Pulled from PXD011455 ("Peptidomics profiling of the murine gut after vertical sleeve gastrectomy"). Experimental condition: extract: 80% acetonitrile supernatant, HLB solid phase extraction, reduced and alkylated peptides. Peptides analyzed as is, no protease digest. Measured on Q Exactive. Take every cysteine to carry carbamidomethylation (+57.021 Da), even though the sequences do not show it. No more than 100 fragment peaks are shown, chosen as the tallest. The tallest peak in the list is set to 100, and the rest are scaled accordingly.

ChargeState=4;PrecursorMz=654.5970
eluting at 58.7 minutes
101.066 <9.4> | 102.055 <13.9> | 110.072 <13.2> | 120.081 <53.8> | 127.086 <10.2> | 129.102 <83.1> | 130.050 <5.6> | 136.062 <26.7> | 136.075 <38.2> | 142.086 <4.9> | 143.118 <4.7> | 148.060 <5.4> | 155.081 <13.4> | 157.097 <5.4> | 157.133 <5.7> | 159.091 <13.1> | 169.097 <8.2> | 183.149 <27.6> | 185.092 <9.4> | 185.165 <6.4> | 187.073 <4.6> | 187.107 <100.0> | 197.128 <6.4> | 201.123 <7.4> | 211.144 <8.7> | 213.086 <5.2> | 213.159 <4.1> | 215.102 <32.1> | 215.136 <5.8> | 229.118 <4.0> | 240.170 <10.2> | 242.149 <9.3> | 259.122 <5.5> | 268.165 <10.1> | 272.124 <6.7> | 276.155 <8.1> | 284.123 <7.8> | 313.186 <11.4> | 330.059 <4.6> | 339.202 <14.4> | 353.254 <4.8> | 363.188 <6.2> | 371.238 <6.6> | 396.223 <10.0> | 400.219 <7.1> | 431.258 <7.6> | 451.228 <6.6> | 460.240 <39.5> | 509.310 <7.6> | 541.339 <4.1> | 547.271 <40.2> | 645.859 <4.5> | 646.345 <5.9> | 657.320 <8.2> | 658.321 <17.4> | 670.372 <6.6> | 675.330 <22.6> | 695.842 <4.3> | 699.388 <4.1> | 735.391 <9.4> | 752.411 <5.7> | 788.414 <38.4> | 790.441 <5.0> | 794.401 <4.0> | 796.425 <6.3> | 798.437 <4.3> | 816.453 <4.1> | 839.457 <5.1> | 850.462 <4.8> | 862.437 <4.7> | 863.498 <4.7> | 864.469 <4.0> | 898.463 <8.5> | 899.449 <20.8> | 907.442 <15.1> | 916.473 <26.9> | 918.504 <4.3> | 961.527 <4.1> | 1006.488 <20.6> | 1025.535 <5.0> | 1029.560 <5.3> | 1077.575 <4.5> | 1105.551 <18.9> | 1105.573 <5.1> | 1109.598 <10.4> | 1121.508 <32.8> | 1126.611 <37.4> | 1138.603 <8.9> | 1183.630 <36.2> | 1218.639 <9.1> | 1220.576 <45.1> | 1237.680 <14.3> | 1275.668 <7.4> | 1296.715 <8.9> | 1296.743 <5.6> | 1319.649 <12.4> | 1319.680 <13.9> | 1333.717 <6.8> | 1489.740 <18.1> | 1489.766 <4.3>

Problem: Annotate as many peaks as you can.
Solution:
187.107	a2
129.102	internal-VG-CO
1220.576	b11
547.271	y5
460.240	y4
788.414	y7
136.075	imm(Y)
1126.611	y10
1183.630	y11
1121.508	b10
215.102	b2
183.149	internal-PI-CO
916.473	y8
675.330	y6
899.449	y8-NH3
1006.488	b9
339.202	internal-PIQ
102.055	imm(E)
155.081	internal-GP
1319.649	b12
313.186	internal-PSK
127.086	internal-GP-CO
268.165	internal-LGP
396.223	internal-GPIQ
185.092	internal-SP
242.149	internal-IQ
1296.715	y12
211.144	internal-PI
898.463	y8-H2O
657.320	y6-H2O
276.155	y2
400.219	internal-SPSK
272.124	b3
185.165	internal-VL-CO
363.188	y3
130.050	y1-H2O
157.097	internal-VG
148.060	y1
1029.560	y9
213.159	internal-VL

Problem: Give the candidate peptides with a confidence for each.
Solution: DVGSYQEKVDVVLGPIQLQSPSKE (99%)

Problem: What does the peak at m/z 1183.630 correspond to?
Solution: m/z 1183.630 is assigned as y11, that is, the last 11 residues (GPIQLQSPSKE), charge 1+.